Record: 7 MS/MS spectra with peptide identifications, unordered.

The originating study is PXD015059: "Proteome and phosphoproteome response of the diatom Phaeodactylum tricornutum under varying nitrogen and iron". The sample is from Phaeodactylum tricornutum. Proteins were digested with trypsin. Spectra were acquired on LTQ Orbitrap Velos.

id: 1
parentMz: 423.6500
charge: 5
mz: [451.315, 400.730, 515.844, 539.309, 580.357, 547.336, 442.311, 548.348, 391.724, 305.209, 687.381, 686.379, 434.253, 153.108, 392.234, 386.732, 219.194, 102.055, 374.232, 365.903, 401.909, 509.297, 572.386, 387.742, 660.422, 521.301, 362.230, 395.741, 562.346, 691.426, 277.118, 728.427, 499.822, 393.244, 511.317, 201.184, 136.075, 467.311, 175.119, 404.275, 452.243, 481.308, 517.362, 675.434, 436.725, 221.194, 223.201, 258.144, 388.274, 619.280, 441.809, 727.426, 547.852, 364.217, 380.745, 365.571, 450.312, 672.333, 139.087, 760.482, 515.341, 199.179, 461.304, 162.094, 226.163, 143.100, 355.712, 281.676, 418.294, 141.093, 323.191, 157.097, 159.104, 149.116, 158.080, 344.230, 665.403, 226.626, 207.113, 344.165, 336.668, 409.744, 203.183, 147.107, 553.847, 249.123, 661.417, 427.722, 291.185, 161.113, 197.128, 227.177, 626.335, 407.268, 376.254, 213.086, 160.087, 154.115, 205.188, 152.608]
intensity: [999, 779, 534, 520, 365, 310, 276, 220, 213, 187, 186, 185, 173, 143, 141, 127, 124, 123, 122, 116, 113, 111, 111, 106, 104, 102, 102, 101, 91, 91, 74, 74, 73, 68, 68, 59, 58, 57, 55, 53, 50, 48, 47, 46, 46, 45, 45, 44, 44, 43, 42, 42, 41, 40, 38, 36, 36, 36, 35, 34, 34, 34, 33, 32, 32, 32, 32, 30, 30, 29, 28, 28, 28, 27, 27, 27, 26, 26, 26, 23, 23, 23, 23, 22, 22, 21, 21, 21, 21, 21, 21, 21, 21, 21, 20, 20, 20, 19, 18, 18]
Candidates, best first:
1. [+304.2054]-M[+15.9949]YGISFPDK[+304.2054]K[+304.2054], 0.98
What each peak is: imm(Y) 136.075 | y1++ 226.163 | internal GIS 258.144 | tag ion 305.209 | y4+++ 365.903 | y2++ 442.311 | y1 451.315 | b1 452.243 | y3++ 499.822 | y4++ 548.348 | y6++ 665.403 | b3 672.333

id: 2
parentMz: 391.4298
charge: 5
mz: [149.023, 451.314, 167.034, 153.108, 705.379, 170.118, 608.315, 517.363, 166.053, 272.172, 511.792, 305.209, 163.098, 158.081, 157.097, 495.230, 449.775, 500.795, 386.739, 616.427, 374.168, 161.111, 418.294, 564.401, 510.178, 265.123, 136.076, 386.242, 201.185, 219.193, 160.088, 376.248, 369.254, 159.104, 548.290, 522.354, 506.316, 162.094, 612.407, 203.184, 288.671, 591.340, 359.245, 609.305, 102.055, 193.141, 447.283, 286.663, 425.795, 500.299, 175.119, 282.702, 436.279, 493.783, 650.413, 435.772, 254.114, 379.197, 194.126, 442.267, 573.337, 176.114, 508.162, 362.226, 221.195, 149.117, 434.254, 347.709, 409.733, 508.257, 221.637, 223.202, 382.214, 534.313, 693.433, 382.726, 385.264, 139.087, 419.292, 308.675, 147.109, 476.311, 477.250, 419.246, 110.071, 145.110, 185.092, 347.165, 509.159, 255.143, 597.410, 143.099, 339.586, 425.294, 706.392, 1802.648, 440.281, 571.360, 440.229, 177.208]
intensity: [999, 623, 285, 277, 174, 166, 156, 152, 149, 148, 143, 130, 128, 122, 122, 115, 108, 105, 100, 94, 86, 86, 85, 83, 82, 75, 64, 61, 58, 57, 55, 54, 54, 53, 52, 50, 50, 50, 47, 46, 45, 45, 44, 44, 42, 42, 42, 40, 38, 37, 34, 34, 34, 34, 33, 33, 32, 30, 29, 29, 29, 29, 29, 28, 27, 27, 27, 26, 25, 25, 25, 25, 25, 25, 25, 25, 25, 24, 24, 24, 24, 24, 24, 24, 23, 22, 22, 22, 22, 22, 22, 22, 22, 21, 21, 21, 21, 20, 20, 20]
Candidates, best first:
1. [+304.2054]-AASGNIIPSSTGAAK[+304.2054], 0.99
What each peak is: tag ion 305.209 | b1 376.248 | a2 419.292 | b2 447.283 | y1 451.314 | a3 506.316 | y8++ 511.792 | y2 522.354 | b3 534.313 | b4-H2O 573.337 | b4 591.340 | y4 650.413 | b5 705.379

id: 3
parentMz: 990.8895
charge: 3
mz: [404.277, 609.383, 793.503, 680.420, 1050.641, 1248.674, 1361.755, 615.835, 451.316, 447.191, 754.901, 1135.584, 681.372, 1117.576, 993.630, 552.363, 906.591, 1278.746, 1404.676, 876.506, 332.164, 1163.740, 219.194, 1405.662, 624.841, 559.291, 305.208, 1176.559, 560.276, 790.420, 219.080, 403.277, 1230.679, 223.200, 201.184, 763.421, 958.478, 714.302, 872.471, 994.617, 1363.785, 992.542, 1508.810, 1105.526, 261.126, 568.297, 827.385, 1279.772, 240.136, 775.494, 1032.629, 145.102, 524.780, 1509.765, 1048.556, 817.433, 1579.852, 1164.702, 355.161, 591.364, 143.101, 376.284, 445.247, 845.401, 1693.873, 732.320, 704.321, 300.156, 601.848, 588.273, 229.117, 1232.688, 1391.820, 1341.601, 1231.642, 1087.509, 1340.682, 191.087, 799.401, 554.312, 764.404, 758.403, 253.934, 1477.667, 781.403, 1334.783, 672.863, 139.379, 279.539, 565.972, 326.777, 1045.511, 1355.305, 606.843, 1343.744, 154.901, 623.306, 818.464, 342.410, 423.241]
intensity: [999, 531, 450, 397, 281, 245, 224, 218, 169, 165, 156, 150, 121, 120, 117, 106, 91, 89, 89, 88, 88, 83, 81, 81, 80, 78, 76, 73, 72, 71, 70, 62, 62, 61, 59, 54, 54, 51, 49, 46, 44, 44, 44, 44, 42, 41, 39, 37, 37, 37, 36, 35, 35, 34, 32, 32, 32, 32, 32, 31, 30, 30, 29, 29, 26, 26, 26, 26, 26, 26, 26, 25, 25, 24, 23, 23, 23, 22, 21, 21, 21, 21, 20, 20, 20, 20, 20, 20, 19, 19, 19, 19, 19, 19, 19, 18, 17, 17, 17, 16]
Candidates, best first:
1. [+304.2054]-VPDFLDGSLIM[+15.9949]ALDLGSILAGTK[+304.2054], 0.99
What each peak is: internal M[+15.9949]A 219.080 | internal LD 229.117 | internal IM[+15.9949] 261.126 | internal ALD 300.156 | internal IM[+15.9949]A 332.164 | a1 376.284 | b1 404.277 | internal LIM[+15.9949]A 445.247 | internal M[+15.9949]ALD 447.191 | y1 451.316 | y2 552.363 | y3-H2O 591.364 | y3 609.383 | y4 680.420 | b4 763.421 | y5-H2O 775.494 | y5 793.503 | b5 876.506 | y6 906.591 | y7 993.630 | y8-H2O 1032.629 | b7 1048.556 | y8 1050.641 | b8-H2O 1117.576 | b8 1135.584 | y9 1163.740 | b9-H2O 1230.679 | b9 1248.674 | y10 1278.746 | b10-H2O 1343.744 | b10 1361.755 | y11 1391.820 | b11 1508.810 | b12 1579.852

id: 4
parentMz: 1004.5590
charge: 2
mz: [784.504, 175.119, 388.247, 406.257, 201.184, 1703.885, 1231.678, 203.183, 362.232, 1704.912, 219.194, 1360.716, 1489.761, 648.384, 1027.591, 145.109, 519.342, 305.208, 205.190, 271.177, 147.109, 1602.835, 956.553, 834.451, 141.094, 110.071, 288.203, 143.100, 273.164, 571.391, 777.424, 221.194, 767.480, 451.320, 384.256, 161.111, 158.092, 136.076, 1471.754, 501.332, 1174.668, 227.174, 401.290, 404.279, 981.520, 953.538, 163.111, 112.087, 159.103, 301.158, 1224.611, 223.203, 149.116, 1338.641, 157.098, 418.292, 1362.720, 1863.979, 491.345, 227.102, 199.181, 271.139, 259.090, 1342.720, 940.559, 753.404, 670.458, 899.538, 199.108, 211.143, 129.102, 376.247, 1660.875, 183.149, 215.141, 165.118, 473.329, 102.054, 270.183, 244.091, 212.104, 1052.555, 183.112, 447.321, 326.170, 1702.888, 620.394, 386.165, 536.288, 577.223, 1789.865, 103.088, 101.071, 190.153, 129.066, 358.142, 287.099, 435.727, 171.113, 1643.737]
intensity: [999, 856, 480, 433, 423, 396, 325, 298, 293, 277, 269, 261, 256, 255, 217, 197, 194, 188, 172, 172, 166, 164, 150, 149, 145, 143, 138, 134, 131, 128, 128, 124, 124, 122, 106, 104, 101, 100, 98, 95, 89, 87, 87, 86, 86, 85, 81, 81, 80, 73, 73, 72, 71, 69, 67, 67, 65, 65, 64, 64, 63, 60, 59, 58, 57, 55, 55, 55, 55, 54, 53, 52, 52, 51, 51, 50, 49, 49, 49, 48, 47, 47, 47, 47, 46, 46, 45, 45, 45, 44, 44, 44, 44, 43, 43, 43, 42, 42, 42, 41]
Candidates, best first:
1. [+304.2054]-TLEEGFAGDNVGILLR, 0.99
What each peak is: internal AG-CO 101.071 | imm(E) 102.054 | imm(R-NH3) 112.087 | internal AG 129.066 | internal VG-CO 129.102 | internal VG 157.098 | y1-NH3 158.092 | internal GI 171.113 | y1 175.119 | internal IL-CO 199.181 | internal IL 227.174 | internal AGD 244.091 | internal EE 259.090 | internal VGI 270.183 | internal NVG 271.139 | y2-NH3 271.177 | internal GDN 287.099 | y2 288.203 | y3-NH3 384.256 | internal GDNV 386.165 | y3 401.290 | b1 406.257 | a2 491.345 | b2-H2O 501.332 | b2 519.342 | y5 571.391 | a3 620.394 | b3 648.384 | y6 670.458 | y7-NH3 767.480 | b4 777.424 | y7 784.504 | b5 834.451 | y8 899.538 | y9 956.553 | b6 981.520 | y10 1027.591 | b7 1052.555 | y11 1174.668 | b9 1224.611 | y12 1231.678 | b10 1338.641 | y13-H2O 1342.720 | y13 1360.716 | y14-H2O 1471.754 | y14 1489.761 | y15 1602.835 | b14-H2O 1702.888 | b14-NH3 1703.885

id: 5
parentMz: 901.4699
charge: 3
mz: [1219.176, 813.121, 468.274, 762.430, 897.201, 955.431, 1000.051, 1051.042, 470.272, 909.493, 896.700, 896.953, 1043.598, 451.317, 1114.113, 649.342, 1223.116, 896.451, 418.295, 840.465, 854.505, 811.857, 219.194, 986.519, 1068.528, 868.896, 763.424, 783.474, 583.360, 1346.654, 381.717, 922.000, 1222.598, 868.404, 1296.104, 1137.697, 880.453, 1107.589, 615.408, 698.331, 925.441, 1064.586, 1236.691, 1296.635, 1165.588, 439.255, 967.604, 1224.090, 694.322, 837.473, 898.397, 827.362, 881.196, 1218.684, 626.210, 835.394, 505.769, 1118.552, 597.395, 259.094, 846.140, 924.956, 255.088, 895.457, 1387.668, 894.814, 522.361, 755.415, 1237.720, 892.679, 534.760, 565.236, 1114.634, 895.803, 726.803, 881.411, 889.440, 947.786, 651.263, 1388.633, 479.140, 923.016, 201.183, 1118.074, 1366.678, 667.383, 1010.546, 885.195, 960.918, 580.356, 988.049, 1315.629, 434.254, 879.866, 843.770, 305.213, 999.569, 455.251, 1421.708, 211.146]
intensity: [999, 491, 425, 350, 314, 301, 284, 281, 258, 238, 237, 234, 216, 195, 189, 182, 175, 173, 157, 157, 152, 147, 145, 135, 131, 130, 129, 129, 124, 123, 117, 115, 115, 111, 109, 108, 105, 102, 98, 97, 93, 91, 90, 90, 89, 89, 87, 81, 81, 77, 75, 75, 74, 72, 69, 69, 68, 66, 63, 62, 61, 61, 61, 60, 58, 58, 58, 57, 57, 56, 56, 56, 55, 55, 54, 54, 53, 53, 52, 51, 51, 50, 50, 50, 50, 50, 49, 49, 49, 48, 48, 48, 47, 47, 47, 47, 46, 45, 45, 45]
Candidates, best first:
1. [+304.2054]-YPSYM[+15.9949]NNDM[+15.9949]IGLLASLIPTPR, 0.90
What each peak is: tag ion 305.213 | b1 468.274 | y4 470.272 | y5 583.360 | y7 783.474 | y8-NH3 837.473 | y8 854.505 | prec-H2O+++ 895.457 | prec-NH3+++ 895.803 | y9 967.604 | y20++ 1118.074 | y11 1137.697

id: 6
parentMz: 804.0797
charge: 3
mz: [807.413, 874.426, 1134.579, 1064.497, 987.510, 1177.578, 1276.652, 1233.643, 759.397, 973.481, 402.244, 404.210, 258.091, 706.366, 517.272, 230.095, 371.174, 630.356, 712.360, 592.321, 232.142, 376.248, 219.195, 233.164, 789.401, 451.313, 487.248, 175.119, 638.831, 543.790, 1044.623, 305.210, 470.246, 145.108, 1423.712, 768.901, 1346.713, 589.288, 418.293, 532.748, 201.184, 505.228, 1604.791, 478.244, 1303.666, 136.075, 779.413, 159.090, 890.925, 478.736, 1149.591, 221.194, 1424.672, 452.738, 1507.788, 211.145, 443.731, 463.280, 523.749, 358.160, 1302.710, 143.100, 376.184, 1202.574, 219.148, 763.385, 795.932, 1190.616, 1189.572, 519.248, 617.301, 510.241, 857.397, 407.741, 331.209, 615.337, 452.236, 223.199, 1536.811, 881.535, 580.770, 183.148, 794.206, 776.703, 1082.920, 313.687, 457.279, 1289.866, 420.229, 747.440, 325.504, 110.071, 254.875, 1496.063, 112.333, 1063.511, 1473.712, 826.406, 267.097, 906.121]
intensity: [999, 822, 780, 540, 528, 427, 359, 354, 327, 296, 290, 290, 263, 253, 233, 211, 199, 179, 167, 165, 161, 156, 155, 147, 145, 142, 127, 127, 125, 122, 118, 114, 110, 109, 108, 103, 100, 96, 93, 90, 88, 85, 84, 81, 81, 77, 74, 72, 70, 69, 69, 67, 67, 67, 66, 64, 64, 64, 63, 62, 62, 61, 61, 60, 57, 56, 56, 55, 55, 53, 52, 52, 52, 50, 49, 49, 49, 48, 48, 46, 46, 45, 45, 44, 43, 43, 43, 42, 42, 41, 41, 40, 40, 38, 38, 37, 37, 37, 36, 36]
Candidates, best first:
1. [+304.2054]-ASENTPC[+57.0215]IVFIDEIDAVGR, 0.99
What each peak is: y1 175.119 | internal PC[+57.0215]-CO 230.095 | y2 232.142 | internal PC[+57.0215] 258.091 | tag ion 305.210 | y3 331.209 | internal IDE 358.160 | internal PC[+57.0215]I 371.174 | internal FID 376.184 | b1 376.248 | y4 402.244 | b2 463.280 | internal PC[+57.0215]IV 470.246 | internal FIDE 505.228 | y5 517.272 | b3 592.321 | y6 630.356 | b4 706.366 | y7 759.397 | a5 779.413 | b5-H2O 789.401 | b5 807.413 | y8-NH3 857.397 | y8 874.426 | y9 987.510 | b7 1064.497 | y10 1134.579 | a8 1149.591 | b8 1177.578 | y11 1233.643 | b9 1276.652 | y12 1346.713 | b10 1423.712 | b11 1536.811

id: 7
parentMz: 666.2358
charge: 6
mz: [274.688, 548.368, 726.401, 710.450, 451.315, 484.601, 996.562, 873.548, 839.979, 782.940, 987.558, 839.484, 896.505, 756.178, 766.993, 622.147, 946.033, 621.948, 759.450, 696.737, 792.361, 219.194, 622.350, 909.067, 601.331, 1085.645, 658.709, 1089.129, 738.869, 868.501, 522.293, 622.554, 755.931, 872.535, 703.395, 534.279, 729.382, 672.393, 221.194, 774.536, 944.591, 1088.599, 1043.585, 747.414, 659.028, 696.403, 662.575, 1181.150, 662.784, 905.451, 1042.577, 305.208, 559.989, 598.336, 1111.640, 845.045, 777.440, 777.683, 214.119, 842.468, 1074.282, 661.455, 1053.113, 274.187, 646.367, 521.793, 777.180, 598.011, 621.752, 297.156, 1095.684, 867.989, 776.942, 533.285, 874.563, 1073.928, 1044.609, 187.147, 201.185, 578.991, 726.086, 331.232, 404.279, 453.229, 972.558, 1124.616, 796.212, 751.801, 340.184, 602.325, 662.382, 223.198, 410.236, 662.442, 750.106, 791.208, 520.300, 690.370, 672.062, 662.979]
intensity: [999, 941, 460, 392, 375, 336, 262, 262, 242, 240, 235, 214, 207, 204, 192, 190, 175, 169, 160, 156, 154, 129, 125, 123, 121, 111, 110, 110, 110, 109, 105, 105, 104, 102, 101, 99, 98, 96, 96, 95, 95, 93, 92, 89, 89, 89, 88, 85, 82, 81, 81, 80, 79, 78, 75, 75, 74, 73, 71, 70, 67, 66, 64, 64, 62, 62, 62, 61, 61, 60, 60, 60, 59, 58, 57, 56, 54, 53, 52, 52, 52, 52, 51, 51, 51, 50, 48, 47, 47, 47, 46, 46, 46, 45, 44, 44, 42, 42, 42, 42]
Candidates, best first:
1. [+304.2054]-NDEELNK[+304.2054]LLGGVTIAAGGVLPNIHAILLPK[+304.2054], 0.99
What each peak is: internal GGV 214.119 | y2++ 274.688 | y3++ 331.232 | y1 451.315 | internal PNIHA 533.285 | b2 534.279 | y2 548.368 | internal PNIHAI 646.367 | y3 661.455 | y10++ 710.450 | b7++ 726.401 | y11++ 766.993 | y4 774.536 | b8++ 782.940 | b4 792.361 | b9++ 839.484 | b9++ M+1 839.979 | y13++ 845.045 | b10++ 867.989 | y14++ 873.548 | b11++ 896.505 | b5 905.451 | y15++ 909.067 | y16++ 944.591 | b12++ 946.033 | b13-H2O++ 987.558 | b13++ 996.562 | b14++ 1053.113 | b18++ 1181.150